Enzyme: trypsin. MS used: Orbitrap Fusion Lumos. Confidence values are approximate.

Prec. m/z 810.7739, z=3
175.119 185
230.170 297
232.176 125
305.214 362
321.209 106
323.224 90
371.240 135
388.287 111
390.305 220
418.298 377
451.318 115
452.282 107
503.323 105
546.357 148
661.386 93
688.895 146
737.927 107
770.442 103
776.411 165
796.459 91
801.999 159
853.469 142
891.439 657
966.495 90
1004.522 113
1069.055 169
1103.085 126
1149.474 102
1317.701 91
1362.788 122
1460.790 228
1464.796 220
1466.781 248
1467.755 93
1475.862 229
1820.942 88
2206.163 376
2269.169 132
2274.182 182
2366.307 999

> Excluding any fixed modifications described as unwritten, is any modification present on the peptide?
Yes. On the peptide: a TMTpro tag on the N-terminus, a TMTpro tag on K10 and oxidation on M13.

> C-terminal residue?
Arginine (R)

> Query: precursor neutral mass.
2429.300 Da, from (m/z − 1.00728) × 3.

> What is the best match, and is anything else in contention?
(+304.21)-LQDDDIETTK(+304.21)VEM(+15.99)LR
Probability: 0.99
Other possibilities: none in contention

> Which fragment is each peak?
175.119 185 y1
230.170 297 ?
232.176 125 ?
305.214 362 tag ion
321.209 106 ?
323.224 90 ?
371.240 135 y3-CH4SO
388.287 111 ?
390.305 220 a1
418.298 377 b1
451.318 115 ?
452.282 107 ?
503.323 105 ?
546.357 148 b2
661.386 93 b3
688.895 146 ?
737.927 107 ?
770.442 103 y10²⁺
776.411 165 b4
796.459 91 ?
801.999 159 ?
853.469 142 ?
891.439 657 b5
966.495 90 ?
1004.522 113 b6
1069.055 169 ?
1103.085 126 ?
1149.474 102 ?
1317.701 91 ?
1362.788 122 y9-CH4SO
1460.790 228 ?
1464.796 220 ?
1466.781 248 ?
1467.755 93 ?
1475.862 229 ?
1820.942 88 ?
2206.163 376 ?
2269.169 132 ?
2274.182 182 ?
2366.307 999 ?

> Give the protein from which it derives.
Nuclear pore complex protein Nup85 (Nup85, Q8R480), residues 622 to 636.

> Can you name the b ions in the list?
b1, b2, b3, b4, b5 and b6.